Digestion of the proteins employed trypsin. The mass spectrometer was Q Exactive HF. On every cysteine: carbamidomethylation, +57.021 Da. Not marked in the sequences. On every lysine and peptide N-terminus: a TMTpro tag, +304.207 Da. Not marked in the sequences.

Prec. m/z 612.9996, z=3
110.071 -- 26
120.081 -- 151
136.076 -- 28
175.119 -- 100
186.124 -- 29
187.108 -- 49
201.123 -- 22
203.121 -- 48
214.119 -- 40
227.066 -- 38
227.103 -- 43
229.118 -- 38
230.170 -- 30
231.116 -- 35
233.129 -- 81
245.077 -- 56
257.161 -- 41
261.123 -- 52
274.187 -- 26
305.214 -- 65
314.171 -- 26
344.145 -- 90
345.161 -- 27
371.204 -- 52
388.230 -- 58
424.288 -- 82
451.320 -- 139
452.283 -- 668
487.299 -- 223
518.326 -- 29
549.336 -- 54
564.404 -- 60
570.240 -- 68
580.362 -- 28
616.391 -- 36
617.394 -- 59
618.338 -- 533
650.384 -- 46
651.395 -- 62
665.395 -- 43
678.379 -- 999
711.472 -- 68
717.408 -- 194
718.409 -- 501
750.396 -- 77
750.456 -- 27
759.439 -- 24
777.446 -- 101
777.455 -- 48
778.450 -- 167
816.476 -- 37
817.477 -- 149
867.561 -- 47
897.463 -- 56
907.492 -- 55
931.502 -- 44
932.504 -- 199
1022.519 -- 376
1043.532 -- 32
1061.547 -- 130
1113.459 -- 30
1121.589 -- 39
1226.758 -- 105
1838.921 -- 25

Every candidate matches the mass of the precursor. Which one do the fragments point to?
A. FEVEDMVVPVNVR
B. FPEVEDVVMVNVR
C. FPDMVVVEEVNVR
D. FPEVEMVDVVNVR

FPEVEDVVMVNVR (B).

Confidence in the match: 0.99
Fragment matches: 175.119 is y1 +R; 274.187 is y2 +V; 388.230 is y3 +N; 487.299 is y4 +V; 618.338 is y5 +M; 717.408 is y6 +V; 816.476 is y7 +V; 931.502 is y8 +D; 452.283 is b1 +F; 549.336 is b2 +P; 678.379 is b3 +E; 777.446 is b4 +V; 257.161 is y2-NH3; 371.204 is y3-NH3; 759.439 is b4-H2O; 424.288 is a1; 650.384 is a3; 186.124 is VN-CO internal; 201.123 is EV-CO internal; 203.121 is VM-CO internal; 214.119 is VN internal; 227.066 is ED-H2O internal; 227.103 is PE internal; 229.118 is EV internal; 231.116 is VM internal; 245.077 is ED internal; 314.171 is DVV internal; 344.145 is VED internal; 345.161 is MVN internal; 570.240 is PEVED internal; 120.081 is imm F; 305.214 is tag ion